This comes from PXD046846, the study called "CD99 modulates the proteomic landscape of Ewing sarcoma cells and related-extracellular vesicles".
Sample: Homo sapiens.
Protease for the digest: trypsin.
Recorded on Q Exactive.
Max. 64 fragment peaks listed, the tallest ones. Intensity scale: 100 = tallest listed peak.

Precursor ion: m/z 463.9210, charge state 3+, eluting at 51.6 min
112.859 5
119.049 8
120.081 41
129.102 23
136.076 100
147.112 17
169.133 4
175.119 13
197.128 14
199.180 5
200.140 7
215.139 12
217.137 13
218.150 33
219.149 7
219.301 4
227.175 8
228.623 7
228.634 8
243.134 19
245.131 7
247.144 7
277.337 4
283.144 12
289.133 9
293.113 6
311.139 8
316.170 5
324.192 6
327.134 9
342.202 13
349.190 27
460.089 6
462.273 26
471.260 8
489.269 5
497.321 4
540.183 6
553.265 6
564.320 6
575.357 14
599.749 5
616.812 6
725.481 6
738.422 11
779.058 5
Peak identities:
m/z 120.081: imm. F
m/z 129.102: y1-H2O
m/z 136.076: imm. Y
m/z 147.112: y1
m/z 199.180: int(LI-CO)
m/z 200.140: y2-H2O
m/z 215.139: a2
m/z 217.137: int(IM-CO)
m/z 218.150: y2
m/z 219.149: int(VF-CO)
m/z 227.175: int(LI)
m/z 243.134: b2
m/z 245.131: int(IM)
m/z 247.144: int(VF)
m/z 283.144: int(FY-CO)
m/z 311.139: int(FY)
m/z 316.170: int(IMA)
m/z 324.192: b3-H2O
m/z 327.134: int(YY)
m/z 342.202: b3
m/z 349.190: y3
m/z 462.273: y4
m/z 471.260: b4-H2O
m/z 489.269: b4
m/z 575.357: y5
m/z 738.422: y6
Peptide: ELVFYYLIMAK [confident, 99%]
Chemical formula: C69H104N12O16S
Monoisotopic mass: 1388.7414 Da
Mass error: -0.2 ppm
Bond coverage: 9 of 10
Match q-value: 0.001
From protein: Alpha-2-macroglobulin (A2M, Q7SIH1)
Location: 492-502
Precursor neutral mass: 1388.741 Da
Stretches of unproven order: E1-L2